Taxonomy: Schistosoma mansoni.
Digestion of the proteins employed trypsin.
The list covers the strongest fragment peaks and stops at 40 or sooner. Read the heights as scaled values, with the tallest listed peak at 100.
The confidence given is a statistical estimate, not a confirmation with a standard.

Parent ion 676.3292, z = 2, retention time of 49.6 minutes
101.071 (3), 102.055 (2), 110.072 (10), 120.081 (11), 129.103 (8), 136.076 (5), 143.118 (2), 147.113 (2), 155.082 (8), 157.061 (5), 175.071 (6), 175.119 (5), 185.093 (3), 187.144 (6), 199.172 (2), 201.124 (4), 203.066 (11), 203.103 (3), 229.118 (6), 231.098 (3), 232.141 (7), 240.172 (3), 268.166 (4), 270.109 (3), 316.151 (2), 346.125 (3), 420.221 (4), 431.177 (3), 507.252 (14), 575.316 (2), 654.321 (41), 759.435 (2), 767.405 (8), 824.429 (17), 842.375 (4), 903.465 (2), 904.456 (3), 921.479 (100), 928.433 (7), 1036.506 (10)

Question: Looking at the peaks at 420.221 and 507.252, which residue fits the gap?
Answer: Between the peaks lies a gap of 87.031, matching serine (S), for which the residue mass is 87.032.

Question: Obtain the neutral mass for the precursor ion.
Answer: 1350.644 Da, i.e. (m/z − 1.00728) × 2.

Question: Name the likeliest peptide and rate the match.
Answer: SDIDPGIFSTSGR
Posterior probability: 0.99

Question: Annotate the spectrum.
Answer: 120.08 (imm(F)); 155.08 (int PG); 175.07 (a2); 175.12 (y1); 201.12 (int DI-CO); 203.07 (b2); 229.12 (int DI); 232.14 (y2); 268.17 (int PGI); 270.11 (int DPG); 316.15 (b3); 420.22 (y4); 431.18 (b4); 507.25 (y5); 654.32 (y6); 767.41 (y7); 824.43 (y8); 903.47 (y9-H2O); 904.46 (y9-NH3); 921.48 (y9); 1036.51 (y10)

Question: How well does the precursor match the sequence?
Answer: That is an error of +1.7 ppm, since the calculated m/z is 676.3281.